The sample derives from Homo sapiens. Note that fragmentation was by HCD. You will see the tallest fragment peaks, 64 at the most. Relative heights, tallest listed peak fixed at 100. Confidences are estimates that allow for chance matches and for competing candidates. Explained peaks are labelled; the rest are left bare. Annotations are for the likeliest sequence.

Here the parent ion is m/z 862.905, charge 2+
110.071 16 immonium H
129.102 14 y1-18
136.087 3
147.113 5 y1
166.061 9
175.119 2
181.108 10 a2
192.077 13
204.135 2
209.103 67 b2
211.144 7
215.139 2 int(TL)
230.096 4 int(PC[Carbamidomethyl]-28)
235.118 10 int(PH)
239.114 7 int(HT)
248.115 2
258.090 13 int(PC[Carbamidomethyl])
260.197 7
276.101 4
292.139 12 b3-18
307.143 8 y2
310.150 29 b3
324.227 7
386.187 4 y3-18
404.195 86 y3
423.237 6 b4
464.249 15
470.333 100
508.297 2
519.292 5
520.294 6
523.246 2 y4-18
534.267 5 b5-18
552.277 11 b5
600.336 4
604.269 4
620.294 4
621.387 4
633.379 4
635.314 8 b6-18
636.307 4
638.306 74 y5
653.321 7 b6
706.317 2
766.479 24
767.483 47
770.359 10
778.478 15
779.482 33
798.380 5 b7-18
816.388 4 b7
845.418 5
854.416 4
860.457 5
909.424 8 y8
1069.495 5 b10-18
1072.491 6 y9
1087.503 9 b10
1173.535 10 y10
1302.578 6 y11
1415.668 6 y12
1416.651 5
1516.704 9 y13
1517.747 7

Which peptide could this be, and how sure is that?
AHTLETYGVDPHPC[Carbamidomethyl]K
ID confidence: high, 99%

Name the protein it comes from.
FERM domain-containing protein 3 (FRMD3, A2A2Y4), residues 214 to 228.

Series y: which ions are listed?
y1, y2, y3, y5, y8, y9, y10, y11, y12 and y13.

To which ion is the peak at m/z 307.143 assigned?
m/z: 307.143 | Ion: y2 | Description: the last 2 residues (CK), charge 1+